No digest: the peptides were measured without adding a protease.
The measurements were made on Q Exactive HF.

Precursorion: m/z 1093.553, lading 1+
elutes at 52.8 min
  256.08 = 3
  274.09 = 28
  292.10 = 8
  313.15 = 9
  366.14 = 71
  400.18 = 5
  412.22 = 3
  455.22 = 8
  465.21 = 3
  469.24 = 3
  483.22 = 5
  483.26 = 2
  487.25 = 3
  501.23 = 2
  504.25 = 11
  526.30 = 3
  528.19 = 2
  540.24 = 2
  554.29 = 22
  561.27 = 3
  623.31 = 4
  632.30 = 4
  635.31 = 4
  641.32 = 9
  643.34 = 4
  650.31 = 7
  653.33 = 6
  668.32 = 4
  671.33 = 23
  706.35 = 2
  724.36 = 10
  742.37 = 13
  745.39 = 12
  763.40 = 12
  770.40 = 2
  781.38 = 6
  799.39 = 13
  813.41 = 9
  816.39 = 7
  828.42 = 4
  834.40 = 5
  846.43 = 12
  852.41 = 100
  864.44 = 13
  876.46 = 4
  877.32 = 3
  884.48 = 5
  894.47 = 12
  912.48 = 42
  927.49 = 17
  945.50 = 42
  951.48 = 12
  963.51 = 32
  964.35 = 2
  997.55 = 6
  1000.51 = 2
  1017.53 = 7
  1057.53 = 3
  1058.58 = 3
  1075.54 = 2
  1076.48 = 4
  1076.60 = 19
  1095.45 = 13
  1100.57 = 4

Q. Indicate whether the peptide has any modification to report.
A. No.

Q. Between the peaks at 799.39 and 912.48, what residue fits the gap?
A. Observed 113.09, residue mass 113.08, matched to leucine or isoleucine (L/I).

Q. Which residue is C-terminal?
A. Residue: tyrosine (Y).

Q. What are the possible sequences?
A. AAVPSGASTGIY
Conf.: 99%
Next best: none

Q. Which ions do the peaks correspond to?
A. {"PSGA internal": 313.15, "PSGAS internal": 400.18, "b6": 483.26, "PSGAST internal": 501.23, "a7": 526.30, "b7": 554.29, "b8-18": 623.31, "b8": 641.32, "y7-18": 650.31, "y7": 668.32, "b9-18": 724.36, "b9": 742.37, "b10-18": 781.38, "b10": 799.39, "y9-18": 834.40, "y9": 852.41, "a11": 884.48, "b11-18": 894.47, "b11": 912.48, "y10": 951.48, "precursor-18": 1075.54}

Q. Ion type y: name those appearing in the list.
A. y7, y9 and y10.

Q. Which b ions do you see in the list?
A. b6, b7, b8, b9, b10 and b11.